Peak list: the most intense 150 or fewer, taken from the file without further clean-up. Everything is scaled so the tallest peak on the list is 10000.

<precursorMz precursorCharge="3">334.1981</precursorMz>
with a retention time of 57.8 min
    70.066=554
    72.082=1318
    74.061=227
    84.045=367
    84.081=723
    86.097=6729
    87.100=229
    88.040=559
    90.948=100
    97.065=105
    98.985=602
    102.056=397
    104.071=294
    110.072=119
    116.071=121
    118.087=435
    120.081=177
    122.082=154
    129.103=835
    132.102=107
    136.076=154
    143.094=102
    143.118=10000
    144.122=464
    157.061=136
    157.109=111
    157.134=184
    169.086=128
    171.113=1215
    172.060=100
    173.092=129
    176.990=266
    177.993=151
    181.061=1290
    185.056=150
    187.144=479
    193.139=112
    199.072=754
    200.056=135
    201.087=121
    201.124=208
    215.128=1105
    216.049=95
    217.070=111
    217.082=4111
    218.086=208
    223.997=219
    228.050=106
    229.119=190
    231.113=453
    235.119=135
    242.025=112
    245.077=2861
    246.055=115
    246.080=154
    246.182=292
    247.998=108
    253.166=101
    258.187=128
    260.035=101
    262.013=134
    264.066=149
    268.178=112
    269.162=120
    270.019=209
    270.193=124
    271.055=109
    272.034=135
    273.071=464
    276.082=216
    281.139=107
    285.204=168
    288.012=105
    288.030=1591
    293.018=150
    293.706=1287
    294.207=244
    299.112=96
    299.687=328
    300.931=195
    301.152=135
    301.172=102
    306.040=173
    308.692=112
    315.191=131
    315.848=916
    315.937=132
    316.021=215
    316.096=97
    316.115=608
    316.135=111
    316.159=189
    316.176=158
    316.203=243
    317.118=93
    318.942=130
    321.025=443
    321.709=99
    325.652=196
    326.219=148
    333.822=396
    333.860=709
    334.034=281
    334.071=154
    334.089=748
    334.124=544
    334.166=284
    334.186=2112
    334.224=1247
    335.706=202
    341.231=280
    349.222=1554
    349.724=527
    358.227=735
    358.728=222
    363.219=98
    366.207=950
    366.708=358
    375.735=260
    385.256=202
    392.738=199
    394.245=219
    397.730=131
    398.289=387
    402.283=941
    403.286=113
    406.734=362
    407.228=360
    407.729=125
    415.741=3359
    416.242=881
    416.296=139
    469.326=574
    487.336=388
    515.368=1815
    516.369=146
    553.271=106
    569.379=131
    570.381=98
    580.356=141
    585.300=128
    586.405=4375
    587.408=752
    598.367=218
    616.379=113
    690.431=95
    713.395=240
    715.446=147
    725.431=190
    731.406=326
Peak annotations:
y1 +V 118.087
y2 +K 246.182
y3 +R 402.283
y4 +I 515.368
y4++ 258.187
y5 +A 586.405
y5++ 293.706
y6 +E 715.446
y6++ 358.227
y7++ +D 415.741
y8+++ +L 315.191
b2 +GL 171.113
y3-NH3 385.256
y5-NH3 569.379
y6-H2O++ 349.222
y7-H2O++ 406.734
y7-NH3++ 407.228
a2 143.118
internal EA-CO 173.092
internal EA 201.087
internal LD-CO 201.124
internal DE-CO 217.082
internal LD 229.119
internal DE 245.077
internal IR 270.193
internal RK 285.204
internal DEA 316.115
internal AIR 341.231
internal IRK 398.289
internal AIRK 469.326
V immonium 72.082
E-H2O immonium 84.045
K-NH3 immonium 84.081
L/I immonium 86.097
D immonium 88.040
E immonium 102.056
L/I immonium isotope 87.100
a2 isotope 144.122
internal DE-CO isotope 218.086
internal DE isotope 246.080
y5++ isotope 294.207
y6-H2O++ isotope 349.724
y6++ isotope 358.728
y3 isotope 403.286
y7-NH3++ isotope 407.729
y7++ isotope 416.242
y4 isotope 516.369
y5-NH3 isotope 570.381
y5 isotope 587.408
Match: GLDEAIRKV, probability 0.99
PTMs: none
Elemental formula: C43H77N13O14
Theoretical neutral mass: 999.5713 Da
Backbone bonds with an ion: 8 of 8
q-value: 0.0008
Protein: Glycine N-acyltransferase-like protein 2 (GLYATL2, Q8WU03)
Protein positions: 109-117
Taxon: Homo sapiens
Precursor neutral mass: 999.572 Da
Order not shown by the fragments: none

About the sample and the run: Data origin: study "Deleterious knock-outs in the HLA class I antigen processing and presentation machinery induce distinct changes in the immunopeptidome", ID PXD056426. organism=Homo sapiens. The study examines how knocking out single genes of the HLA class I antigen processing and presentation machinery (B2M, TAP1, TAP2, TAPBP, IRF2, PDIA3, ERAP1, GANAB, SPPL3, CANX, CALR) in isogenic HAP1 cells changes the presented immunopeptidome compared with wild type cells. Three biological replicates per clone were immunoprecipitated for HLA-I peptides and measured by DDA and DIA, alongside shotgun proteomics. Sample details: strain: HAP1; material: cultured cells; extract: HLA class I immunopeptides (W6/32 immunoprecipitation). Measurement was carried out with no protease digestion. The spectra come from Q Exactive HF, and fragmentation was by HCD.